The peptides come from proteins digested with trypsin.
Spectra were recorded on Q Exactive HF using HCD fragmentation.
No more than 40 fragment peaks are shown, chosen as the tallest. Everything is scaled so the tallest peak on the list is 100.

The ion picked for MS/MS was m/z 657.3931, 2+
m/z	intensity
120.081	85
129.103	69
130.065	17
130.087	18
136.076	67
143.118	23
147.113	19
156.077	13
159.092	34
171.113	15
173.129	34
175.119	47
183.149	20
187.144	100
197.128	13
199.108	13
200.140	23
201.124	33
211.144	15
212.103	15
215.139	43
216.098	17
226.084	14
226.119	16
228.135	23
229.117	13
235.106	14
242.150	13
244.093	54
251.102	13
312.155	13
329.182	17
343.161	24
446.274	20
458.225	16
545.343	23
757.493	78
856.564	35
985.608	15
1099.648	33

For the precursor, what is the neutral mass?
Neutral mass: 1312.772 Da; formula: (m/z − 1.00728) × 2.

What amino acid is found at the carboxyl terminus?
That is arginine (R).

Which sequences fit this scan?
TLNEVVIVSAIR
Confidence: 0.99

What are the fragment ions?
y1: 175.119
a2: 187.144
b2-H2O: 197.128
b2: 215.139
b3-NH3: 312.155
b3: 329.182
internal NEV: 343.161
y4: 446.274
b4: 458.225
y5: 545.343
y7: 757.493
y8: 856.564
y9: 985.608
y10: 1099.648

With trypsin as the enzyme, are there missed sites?
Missed sites: 0.